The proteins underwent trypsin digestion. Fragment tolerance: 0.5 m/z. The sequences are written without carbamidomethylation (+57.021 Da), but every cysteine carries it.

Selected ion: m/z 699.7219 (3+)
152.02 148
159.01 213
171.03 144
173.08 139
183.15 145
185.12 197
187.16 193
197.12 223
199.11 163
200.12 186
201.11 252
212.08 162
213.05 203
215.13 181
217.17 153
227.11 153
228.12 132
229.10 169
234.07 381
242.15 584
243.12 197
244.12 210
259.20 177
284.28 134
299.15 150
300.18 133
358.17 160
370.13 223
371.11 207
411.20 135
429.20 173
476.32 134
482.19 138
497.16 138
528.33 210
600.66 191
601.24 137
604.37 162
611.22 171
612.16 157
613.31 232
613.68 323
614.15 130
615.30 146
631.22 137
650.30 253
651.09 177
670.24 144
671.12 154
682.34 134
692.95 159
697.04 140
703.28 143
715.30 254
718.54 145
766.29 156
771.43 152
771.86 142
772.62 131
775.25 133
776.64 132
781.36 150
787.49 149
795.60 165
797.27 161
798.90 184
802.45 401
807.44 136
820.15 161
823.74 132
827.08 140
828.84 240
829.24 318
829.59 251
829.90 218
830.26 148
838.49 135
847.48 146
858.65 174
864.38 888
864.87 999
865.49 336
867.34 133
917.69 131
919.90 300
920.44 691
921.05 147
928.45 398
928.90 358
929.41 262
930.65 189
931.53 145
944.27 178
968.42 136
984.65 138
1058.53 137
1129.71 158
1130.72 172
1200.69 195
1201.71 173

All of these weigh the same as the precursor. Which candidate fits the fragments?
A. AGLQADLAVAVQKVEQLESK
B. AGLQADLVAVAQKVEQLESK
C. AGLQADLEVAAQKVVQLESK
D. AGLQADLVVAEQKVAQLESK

Pick C, AGLQADLEVAAQKVVQLESK.

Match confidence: very high
Assigned peaks: y_2 = 234.07, b_3 = 242.15, b_4 = 370.13, y_4 = 476.32, y_5 = 604.37, y_12(2+) = 650.30, y_6 = 703.28, y_14(2+) = 771.43, b_8-NH3 = 781.36, y_7 = 802.45, y_15(2+) = 829.24, y_16(2+) = 864.87, y_17(2+) = 928.45, b_10 = 968.42, y_9 = 1058.53, y_10 = 1129.71, y_11 = 1200.69, y_11 iso1 = 1201.71